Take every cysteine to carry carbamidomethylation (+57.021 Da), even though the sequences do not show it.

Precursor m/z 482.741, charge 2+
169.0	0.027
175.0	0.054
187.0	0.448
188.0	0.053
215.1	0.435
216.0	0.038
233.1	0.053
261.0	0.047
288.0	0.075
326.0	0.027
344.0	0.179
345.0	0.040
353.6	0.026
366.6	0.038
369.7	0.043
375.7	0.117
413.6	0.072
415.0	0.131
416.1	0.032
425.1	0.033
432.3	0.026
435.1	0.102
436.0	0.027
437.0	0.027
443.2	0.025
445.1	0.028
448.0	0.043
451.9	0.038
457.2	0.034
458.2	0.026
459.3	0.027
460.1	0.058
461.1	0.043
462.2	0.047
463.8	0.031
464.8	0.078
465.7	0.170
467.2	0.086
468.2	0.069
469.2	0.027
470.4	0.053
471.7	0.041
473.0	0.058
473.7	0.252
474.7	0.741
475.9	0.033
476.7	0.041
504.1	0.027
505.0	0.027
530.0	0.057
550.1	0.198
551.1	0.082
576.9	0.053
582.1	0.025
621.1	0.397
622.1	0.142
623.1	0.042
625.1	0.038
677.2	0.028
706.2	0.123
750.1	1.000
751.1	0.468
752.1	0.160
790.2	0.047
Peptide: DVEADFLR - 99%
Modifications: none
Chemical formula: C42H65N11O15
Calculated monoisotopic mass: 963.4662 Da
Bonds covered: 6 of 7
Neutral mass: 963.467 Da
Residues whose order the peaks leave open: D1-V2
Identified fragments: 175.0 is y1; 187.0 is a2; 215.1 is b2; 288.0 is y2; 326.0 is b3-H2O; 344.0 is b3; 375.7 is y6++; 415.0 is b4; 416.1 is b4 M+1; 435.1 is y3; 436.0 is y3 M+1; 473.7 is parent-H2O++; 474.7 is parent-NH3++; 530.0 is b5; 550.1 is y4; 551.1 is y4 M+1; 621.1 is y5; 622.1 is y5 M+1; 677.2 is b6; 750.1 is y6; 751.1 is y6 M+1; 790.2 is b7

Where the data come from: Untargeted LC-MS runs of samples labelled Opuntia (prickly pear cactus), in two groups coded E and EndoR that were acquired on different occasions. Protease for the digest: trypsin. The spectra were recorded with CID fragmentation. MS2 resolution: low (0.5 m/z tolerance).